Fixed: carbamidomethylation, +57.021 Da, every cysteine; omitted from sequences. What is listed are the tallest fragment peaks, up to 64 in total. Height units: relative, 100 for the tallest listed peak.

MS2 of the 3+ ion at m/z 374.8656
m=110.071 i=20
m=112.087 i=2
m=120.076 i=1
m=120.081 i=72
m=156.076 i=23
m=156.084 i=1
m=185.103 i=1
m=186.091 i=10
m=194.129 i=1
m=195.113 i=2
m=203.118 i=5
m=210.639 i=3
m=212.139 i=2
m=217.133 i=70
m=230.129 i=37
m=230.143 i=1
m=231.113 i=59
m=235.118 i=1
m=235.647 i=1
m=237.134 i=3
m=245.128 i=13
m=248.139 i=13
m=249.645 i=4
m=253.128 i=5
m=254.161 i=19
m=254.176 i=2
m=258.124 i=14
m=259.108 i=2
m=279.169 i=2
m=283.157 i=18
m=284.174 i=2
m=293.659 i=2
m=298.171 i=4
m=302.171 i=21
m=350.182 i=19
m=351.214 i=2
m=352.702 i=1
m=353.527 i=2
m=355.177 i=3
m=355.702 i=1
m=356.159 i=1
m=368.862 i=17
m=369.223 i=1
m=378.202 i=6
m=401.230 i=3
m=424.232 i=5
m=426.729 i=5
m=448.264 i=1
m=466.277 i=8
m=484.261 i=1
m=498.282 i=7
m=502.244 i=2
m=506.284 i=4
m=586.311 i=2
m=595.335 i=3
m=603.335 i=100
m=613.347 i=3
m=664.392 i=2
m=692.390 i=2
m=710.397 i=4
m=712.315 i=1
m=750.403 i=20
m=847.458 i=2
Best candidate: QFPFPRPPH, probability 99%
Modifications: none; Chemical formula: C55H75N15O11; Theoretical neutral mass: 1121.5770 Da; Precursor mass error: -1.8 ppm; Matched intensity: 76%; Cleavages seen: 7 of 8; Specificity: one end was not made by the enzyme; Order not fixed by the main ion series: Q1-F2
Peaks accounted for: 110.071 (imm H) | 112.087 (imm R-NH3) | 120.081 (imm F) | 156.076 (y1) | 195.113 (int PP) | 217.133 (int FP-CO) | 235.118 (y2-H2O) | 245.128 (int FP) | 248.139 (a2) | 253.128 (y2) | 254.161 (int PR) | 258.124 (b2-H2O) | 259.108 (b2-NH3) | 283.157 (y7+++) | 293.659 (y5-NH3++) | 302.171 (y5++) | 350.182 (y3) | 351.214 (int PRP) | 355.177 (b3-H2O) | 356.159 (b3-NH3) | 368.862 (prec-H2O+++) | 378.202 (b6-H2O++) | 401.230 (int FPR) | 424.232 (y7++) | 426.729 (b7-H2O++) | 448.264 (int PRPP) | 484.261 (b8++) | 498.282 (int PFPR) | 502.244 (b4-H2O) | 506.284 (y4) | 586.311 (y5-NH3) | 595.335 (int PFPRP) | 603.335 (y5) | 692.390 (int PFPRPP) | 750.403 (y6) | 847.458 (y7)

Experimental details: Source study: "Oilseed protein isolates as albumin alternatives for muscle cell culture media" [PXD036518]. The study tests bulk oilseed protein isolates from rapeseed, cottonseed and soybean as cheap replacements for recombinant albumin in serum-free media for bovine muscle stem cells. The isolates were characterized by shotgun proteomics to relate their protein composition to their function in culture. Digestion was done with trypsin. How were the spectra acquired? On Orbitrap Exploris 480, using HCD.